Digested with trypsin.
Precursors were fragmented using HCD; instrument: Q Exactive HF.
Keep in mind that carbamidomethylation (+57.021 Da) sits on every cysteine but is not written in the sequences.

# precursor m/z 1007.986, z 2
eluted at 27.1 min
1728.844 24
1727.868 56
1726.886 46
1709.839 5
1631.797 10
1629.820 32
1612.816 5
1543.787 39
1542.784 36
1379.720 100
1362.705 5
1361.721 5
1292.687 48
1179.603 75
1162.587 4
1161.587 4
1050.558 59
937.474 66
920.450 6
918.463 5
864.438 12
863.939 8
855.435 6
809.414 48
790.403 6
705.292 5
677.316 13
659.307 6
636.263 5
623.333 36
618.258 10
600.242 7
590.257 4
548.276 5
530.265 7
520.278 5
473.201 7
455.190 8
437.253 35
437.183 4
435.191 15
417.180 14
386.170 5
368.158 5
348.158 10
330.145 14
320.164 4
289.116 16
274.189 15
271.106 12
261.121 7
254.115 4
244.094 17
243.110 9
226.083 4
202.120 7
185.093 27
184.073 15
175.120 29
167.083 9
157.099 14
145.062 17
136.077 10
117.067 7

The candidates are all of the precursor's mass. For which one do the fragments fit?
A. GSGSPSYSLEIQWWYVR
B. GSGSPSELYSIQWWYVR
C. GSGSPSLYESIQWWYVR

The answer is A. b and y ion matches: 19 for A, 15 for B and 15 for C.

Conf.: 0.99
Peak assignments:
- 117.067: a2
- 136.077: immonium Y
- 145.062: b2
- 157.099: SP-CO internal
- 167.083: SP-H2O internal
- 175.120: y1
- 184.073: b3-H2O
- 185.093: SP internal
- 261.121: a4
- 271.106: b4-H2O
- 274.189: y2
- 289.116: b4
- 330.145: PSY-H2O internal
- 348.158: PSY internal
- 368.158: b5-H2O
- 386.170: b5
- 435.191: SPSY internal
- 437.253: y3
- 455.190: b6-H2O
- 473.201: b6
- 548.276: PSYSL internal
- 618.258: b7-H2O
- 623.333: y4
- 636.263: b7
- 677.316: PSYSLE internal
- 705.292: b8-H2O
- 809.414: y5
- 863.939: y13²⁺
- 864.438: y13²⁺ iso1
- 920.450: y6-NH3
- 937.474: y6
- 1050.558: y7
- 1161.587: y8-H2O
- 1162.587: y8-H2O iso1
- 1179.603: y8
- 1292.687: y9
- 1361.721: y10-H2O
- 1362.705: y10-NH3
- 1379.720: y10
- 1542.784: y11
- 1543.787: y11 iso1
- 1629.820: y12
- 1709.839: y13-NH3
- 1726.886: y13